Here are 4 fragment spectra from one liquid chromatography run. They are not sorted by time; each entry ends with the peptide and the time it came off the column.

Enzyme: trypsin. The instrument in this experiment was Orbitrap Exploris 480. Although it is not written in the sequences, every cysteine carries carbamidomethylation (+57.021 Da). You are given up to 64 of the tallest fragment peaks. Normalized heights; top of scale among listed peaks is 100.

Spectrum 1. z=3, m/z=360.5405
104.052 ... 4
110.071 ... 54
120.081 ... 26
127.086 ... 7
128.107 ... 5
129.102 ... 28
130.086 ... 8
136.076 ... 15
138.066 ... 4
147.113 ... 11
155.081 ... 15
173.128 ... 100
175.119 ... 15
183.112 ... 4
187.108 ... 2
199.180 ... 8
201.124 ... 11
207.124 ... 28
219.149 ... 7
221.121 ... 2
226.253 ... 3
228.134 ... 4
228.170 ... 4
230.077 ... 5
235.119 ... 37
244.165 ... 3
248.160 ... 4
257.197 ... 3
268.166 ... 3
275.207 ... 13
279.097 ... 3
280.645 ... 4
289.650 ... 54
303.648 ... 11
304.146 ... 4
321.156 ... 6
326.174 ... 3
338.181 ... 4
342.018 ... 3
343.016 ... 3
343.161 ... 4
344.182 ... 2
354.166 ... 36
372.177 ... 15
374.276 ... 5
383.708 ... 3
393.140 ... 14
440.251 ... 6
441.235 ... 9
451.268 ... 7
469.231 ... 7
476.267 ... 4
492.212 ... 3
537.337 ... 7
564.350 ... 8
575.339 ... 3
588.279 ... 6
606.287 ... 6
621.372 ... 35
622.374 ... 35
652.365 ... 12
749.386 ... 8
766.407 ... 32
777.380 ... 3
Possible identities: {"SLINDYVKK": 0.99}
Peak annotations: {"129.102": "y1-H2O", "130.086": "y1-NH3", "136.076": "immonium Y", "147.113": "y1", "173.128": "a2", "183.112": "b2-H2O", "201.124": "b2", "257.197": "y2-H2O", "275.207": "y2", "343.161": "int(IND)", "374.276": "y3", "383.708": "y6^2", "393.140": "int(NDY)", "440.251": "y7^2", "537.337": "y4", "652.365": "y5", "749.386": "y6-NH3", "766.407": "y6"}
RT: 15.6 min

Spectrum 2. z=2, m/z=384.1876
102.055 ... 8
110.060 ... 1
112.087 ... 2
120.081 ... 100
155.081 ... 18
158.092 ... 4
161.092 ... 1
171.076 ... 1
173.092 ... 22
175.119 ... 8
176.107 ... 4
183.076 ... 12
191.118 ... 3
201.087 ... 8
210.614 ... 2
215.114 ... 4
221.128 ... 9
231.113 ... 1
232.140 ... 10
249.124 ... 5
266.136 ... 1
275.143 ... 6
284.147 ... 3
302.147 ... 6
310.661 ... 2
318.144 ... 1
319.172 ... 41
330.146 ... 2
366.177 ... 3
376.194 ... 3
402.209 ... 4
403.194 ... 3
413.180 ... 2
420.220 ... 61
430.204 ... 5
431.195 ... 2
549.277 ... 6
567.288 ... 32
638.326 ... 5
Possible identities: {"EAFTSGR": 0.99}
Peak annotations: {"102.055": "a1", "112.087": "immonium R-NH3", "120.081": "immonium F", "158.092": "y1-NH3", "173.092": "a2", "175.119": "y1", "183.076": "b2-H2O", "201.087": "b2", "210.614": "y4^2", "215.114": "y2-NH3", "221.128": "int(FT-CO)", "231.113": "int(FT-H2O)", "232.140": "y2", "249.124": "int(FT)", "275.143": "y5-H2O^2", "284.147": "y5^2", "302.147": "y3-NH3", "310.661": "y6-H2O^2", "319.172": "y3", "330.146": "b3-H2O", "402.209": "y4-H2O", "403.194": "y4-NH3", "420.220": "y4", "431.195": "b4-H2O", "549.277": "y5-H2O", "567.288": "y5", "638.326": "y6"}
RT: 8.7 min

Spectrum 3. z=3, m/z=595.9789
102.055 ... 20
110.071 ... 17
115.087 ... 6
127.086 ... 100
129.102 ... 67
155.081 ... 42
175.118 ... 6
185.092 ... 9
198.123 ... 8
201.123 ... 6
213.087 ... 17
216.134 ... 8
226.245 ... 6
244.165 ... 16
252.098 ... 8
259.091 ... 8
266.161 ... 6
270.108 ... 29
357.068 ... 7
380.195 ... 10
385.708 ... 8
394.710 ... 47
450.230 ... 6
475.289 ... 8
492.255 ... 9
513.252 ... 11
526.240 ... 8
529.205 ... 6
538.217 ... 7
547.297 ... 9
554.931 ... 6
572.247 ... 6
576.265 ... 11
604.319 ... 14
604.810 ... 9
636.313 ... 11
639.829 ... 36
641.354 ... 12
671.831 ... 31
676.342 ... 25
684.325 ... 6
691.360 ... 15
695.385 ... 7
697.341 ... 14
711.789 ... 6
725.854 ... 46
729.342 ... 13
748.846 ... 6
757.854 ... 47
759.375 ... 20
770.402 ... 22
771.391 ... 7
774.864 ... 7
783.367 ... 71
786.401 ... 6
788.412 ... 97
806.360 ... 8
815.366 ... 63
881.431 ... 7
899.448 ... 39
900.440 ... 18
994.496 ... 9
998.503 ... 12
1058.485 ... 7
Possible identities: {"SKGPATVEEVPSEAKEK": 0.99}
Peak annotations: {"102.055": "immonium E", "129.102": "y1-H2O", "198.123": "b2-H2O", "216.134": "b2", "385.708": "b8^2", "394.710": "y7^2", "450.230": "b9^2", "475.289": "y4", "604.319": "y5", "641.354": "b7", "691.360": "y6", "770.402": "b8", "771.391": "y7-NH3", "788.412": "y7", "881.431": "b9-H2O", "899.448": "b9", "998.503": "b10"}
RT: 10.1 min

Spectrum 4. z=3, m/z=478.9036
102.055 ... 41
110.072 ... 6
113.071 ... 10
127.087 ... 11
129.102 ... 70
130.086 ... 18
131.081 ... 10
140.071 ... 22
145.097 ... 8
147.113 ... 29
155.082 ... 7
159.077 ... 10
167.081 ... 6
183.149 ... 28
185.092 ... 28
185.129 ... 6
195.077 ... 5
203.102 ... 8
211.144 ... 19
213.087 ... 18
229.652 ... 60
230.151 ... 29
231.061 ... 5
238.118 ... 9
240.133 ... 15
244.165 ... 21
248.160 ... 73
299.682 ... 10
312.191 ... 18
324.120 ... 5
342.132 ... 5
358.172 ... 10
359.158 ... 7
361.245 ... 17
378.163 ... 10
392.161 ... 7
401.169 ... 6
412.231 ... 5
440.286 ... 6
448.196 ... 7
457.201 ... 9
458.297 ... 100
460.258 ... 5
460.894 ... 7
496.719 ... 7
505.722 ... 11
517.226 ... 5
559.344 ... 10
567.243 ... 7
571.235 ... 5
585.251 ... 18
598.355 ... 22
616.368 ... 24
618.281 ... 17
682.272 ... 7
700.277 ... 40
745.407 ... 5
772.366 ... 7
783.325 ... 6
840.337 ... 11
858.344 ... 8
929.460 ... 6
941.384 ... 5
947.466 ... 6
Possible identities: {"ETEKDDTGTPITK": 0.99}
Peak annotations: {"102.055": "a1", "129.102": "y1-H2O", "130.086": "y1-NH3", "131.081": "int(TG-CO)", "147.113": "y1", "159.077": "int(TG)", "183.149": "int(PI-CO)", "203.102": "a2", "211.144": "int(PI)", "213.087": "b2-H2O", "229.652": "y4^2", "230.151": "y2-H2O", "231.061": "int(DD)", "248.160": "y2", "299.682": "y6-H2O^2", "312.191": "int(TPI)", "342.132": "b3-H2O", "359.158": "int(KDD)", "361.245": "y3", "401.169": "b7-H2O^2", "440.286": "y4-H2O", "458.297": "y4", "559.344": "y5", "585.251": "b5-H2O", "598.355": "y6-H2O", "616.368": "y6", "700.277": "b6-H2O", "858.344": "b8-H2O", "929.460": "y9-H2O", "947.466": "y9"}
RT: 7.9 min